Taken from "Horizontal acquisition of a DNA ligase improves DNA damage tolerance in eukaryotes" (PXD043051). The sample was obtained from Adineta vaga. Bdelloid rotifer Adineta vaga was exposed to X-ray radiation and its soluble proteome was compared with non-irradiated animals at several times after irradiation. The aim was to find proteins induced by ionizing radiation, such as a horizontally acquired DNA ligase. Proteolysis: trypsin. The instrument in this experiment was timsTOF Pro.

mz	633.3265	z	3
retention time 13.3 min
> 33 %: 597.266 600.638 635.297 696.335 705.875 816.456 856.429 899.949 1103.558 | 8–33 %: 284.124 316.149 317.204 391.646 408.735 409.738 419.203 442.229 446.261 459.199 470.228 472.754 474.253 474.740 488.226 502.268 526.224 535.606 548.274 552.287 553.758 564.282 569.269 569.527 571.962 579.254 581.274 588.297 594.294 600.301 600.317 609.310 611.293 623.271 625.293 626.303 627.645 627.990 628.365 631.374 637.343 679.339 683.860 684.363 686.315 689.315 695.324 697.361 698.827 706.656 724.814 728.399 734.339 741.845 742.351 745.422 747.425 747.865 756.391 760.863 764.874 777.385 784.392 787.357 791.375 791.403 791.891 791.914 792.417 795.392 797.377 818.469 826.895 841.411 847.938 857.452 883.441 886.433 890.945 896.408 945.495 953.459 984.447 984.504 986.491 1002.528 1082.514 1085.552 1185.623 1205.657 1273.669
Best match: VSEATHAVTGEANK(+57.02)EVAK
Confidence: probable
Molecular formula: C79H132N24O30; Theoretical neutral mass: 1896.9541 Da; Mass error: +1.9 ppm; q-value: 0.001; Observed mass: 1896.958 Da
Labelled peaks: 899.95 (y17 2+) | 696.34 (b7) | 1103.56 (y10) | 816.46 (y7) | 856.43 (y16 2+) | 705.88 (y13 2+) | 745.42 (y6) | 631.37 (y5) | 1002.53 (y9) | 791.38 (b15 2+) | 552.29 (y10 2+) | 890.95 (y17-H2O 2+) | 792.42 (y15 2+ 13C) | 791.91 (y15 2+) | 777.39 (b8-H2O) | 795.39 (b8) | 756.39 (y14 2+) | 637.34 (y12 2+) | 1082.51 (b11) | 945.50 (y8) | 600.30 (y17 3+) | 1085.55 (y10-H2O) | 728.40 (y6-NH3) | 470.23 (b5-H2O) | 625.29 (b6) | 316.15 (b3) | 446.26 (y4) | 953.46 (b10) | 1273.67 (y12) | 627.65 (precursor-NH3 3+) | 697.36 (y13-NH3 2+) | 408.74 (y7 2+) | 984.50 (y9-H2O) | 488.23 (b5) | 1185.62 (y11-NH3)